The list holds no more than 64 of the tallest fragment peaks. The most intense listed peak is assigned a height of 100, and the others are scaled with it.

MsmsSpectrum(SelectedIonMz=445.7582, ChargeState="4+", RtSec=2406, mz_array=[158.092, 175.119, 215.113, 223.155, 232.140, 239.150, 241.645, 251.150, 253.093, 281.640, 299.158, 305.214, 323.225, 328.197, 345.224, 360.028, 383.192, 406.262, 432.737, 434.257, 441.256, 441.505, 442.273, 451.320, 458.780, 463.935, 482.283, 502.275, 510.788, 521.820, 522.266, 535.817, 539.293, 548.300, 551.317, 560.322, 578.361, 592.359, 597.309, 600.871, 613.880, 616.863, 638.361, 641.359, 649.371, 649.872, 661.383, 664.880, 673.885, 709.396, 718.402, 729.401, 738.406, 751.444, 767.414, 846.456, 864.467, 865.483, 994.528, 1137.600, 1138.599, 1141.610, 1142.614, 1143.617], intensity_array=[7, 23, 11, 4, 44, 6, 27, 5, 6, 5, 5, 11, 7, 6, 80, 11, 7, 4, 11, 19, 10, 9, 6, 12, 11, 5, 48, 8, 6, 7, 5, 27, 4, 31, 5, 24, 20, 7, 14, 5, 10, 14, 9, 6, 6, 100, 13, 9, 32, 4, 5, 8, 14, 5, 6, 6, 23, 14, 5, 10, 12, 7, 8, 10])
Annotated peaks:
| m/z | ion |
|---|---|
| 175.12 | y1 |
| 232.14 | y2 |
| 345.22 | y3 |
| 482.28 | y4 |
| 241.65 | y4++ |
| 597.31 | y5 |
| 299.16 | y5++ |
| 767.41 | y7 |
| 864.47 | y8 |
| 432.74 | y8++ |
| 510.79 | y9++ |
| 560.32 | y10++ |
| 616.86 | y11++ |
| 673.89 | y12++ |
| 434.26 | b1 |
| 548.30 | b2 |
| 661.38 | b3 |
| 458.78 | b5++ |
| 535.82 | b7++ |
| 592.36 | b8++ |
| 649.87 | b9++ |
| 718.40 | b10++ |
| 158.09 | y1-NH3 |
| 215.11 | y2-NH3 |
| 328.20 | y3-NH3 |
| 846.46 | y8-H2O |
| 502.28 | y9-NH3++ |
| 551.32 | y10-H2O++ |
| 664.88 | y12-H2O++ |
| 641.36 | b9-NH3++ |
| 709.40 | b10-H2O++ |
| 406.26 | a1 |
| 441.26 | parent-H2O++++ |
| 441.51 | parent-NH3++++ |
| 223.16 | internal-HL-CO |
| 251.15 | internal-HL |
| 253.09 | internal-DH |
| 383.19 | internal-PGID |
| 305.21 | intact tag |
Putative peptide: [+304.2071]-ENLVRPGIDHLGR (99%)
Mass error: -2.2 ppm; Share of listed intensity explained: 76%; Cleavages seen: 12 of 12; From protein: SR-related and CTD-associated factor 8 (SCAF8, Q9UPN6); Position in protein: 1069-1081; Observed mass: 1779.004 Da; Residues whose order the peaks leave open: none

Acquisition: The sample was sourced from Homo sapiens. Recorded for this sample: strain: SK-N-BE(2)C; material: cells; medium: DMEM with 10% fetal bovine serum; mixed conditions: Regorafenib vs DMSO vehicle, DHODH shRNA knockdown vs LacZ control; fraction: fraction 7. The protease here was trypsin. The fragmentation method was HCD, and the measurements were made on Orbitrap Fusion Lumos.